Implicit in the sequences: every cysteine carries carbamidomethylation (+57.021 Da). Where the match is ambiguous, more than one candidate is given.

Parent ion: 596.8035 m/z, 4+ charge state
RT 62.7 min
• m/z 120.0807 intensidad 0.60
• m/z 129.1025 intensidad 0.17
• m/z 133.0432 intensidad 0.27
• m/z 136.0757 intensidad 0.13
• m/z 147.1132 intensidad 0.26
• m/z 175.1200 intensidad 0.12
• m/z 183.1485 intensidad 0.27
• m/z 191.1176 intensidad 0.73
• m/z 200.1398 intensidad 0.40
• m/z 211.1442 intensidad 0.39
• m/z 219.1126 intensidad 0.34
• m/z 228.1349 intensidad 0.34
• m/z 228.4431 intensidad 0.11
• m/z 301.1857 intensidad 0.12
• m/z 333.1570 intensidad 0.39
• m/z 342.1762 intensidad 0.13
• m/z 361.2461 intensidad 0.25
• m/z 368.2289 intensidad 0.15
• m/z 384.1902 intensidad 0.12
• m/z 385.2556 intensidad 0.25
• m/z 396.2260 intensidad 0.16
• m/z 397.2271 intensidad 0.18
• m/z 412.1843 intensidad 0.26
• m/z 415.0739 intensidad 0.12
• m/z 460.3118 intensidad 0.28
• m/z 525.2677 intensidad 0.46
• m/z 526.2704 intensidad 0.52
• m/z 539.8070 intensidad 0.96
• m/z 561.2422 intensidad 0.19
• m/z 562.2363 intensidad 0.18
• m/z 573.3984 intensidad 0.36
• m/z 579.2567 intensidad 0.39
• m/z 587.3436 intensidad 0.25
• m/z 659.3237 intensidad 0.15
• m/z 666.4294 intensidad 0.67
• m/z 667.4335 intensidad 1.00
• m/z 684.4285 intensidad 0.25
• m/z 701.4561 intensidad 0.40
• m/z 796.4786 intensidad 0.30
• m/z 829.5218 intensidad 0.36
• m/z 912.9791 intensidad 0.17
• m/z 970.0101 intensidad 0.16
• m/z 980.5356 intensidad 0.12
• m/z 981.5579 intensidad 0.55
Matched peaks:
imm. F 120.0807
y1-H2O 129.1025
imm. C(cam) 133.0432
imm. Y 136.0757
y1 147.1132
a2 191.1176
b2 219.1126
b3 333.1570
internal NIN 342.1762
y3 361.2461
y4 460.3118
y5 573.3984
y6-NH3 684.4285
y6 701.4561
y8 829.5218
Best hit: AFNINPSDKYSGTCGAQLVTLK
Confidence in the match: very likely
PTMs: only the fixed ones
Monoisotopic mass: 2383.1842 Da
Error: +0.3 ppm
Intensity explained: 35%
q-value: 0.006
Protein match: Lysosome-associated membrane glycoprotein 1 (Lamp1, P14562)
Location: 247-268
Neutral mass: 2383.185 Da

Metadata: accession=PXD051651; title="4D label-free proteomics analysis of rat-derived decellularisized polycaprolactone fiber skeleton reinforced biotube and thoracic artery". Biological source: Rattus norvegicus. The study profiles the proteins in two decellularized rat-derived scaffolds to judge their capacity to induce vascular regeneration as vascular grafts. It compares a decellularized polycaprolactone fiber skeleton reinforced biotube with decellularized thoracic artery using label-free proteomics. The sample: material: decellularized polycaprolactone fiber reinforced biotube. The protein sample was treated with trypsin for digestion. For these measurements the instrument was Orbitrap Fusion and fragmentation was done by HCD.